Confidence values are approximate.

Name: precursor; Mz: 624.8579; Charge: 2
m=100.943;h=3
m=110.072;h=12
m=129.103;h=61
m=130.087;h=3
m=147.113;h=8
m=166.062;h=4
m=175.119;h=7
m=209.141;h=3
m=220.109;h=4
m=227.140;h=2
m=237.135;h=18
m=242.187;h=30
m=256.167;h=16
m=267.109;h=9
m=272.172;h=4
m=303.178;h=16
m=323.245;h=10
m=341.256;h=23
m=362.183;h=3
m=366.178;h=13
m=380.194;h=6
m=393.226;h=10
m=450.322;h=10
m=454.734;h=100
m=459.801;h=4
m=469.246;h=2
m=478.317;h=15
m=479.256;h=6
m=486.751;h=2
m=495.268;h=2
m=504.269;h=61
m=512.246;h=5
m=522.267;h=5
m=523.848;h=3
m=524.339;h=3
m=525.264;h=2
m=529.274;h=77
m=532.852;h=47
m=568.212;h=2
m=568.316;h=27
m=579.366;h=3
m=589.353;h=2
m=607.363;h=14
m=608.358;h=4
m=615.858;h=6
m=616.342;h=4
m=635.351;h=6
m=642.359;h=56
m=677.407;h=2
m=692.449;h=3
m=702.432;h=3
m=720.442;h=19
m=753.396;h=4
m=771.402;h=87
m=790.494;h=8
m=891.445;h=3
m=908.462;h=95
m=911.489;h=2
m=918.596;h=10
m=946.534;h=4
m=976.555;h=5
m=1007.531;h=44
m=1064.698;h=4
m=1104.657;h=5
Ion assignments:
mz,ion
175.119,y1 +R
303.178,y3 +AG
529.274,y5 +PE
642.359,y6 +I
771.402,y7 +E
908.462,y8 +H
454.734,y8++
1007.531,y9 +V
504.269,y9++
568.316,y10++ +K
242.187,b2 +LK
341.256,b3 +V
478.317,b4 +H
607.363,b5 +E
720.442,b6 +I
946.534,b8 +PE
512.246,y5-NH3
753.396,y7-H2O
495.268,y9-H2O++
323.245,b3-H2O
589.353,b5-H2O
702.432,b6-H2O
450.322,a4
579.366,a5
692.449,a6
615.858,precursor-H2O++
616.342,precursor-NH3++
209.141,internal VH-CO
237.135,internal VH
267.109,internal HE
362.183,internal HEI-H2O
366.178,internal VHE
380.194,internal HEI
110.072,imm(H)
Call: LKVHEIPEAGR
Est. probability: 99%
Runners-up: none close
PTMs: none
Elemental formula: C55H93N17O16
Calculated mass: 1247.6986 Da
Precursor error: +2.1 ppm
Matched intensity: 77%
Neutral mass: 1247.701 Da
Residues whose order the peaks leave open: P7-E8, A9-G10

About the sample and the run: The specimen is from Desulfofundulus sp. TPOSR. Conditions of this sample: strain: TPOSR (DSM 110707); genome: GCF_011393055.1; material: cells; treatment: lactate (20 mM) as electron donor; time: mid-exponential phase. The digesting enzyme was trypsin. Run on Orbitrap Exploris 480, fragmented with HCD.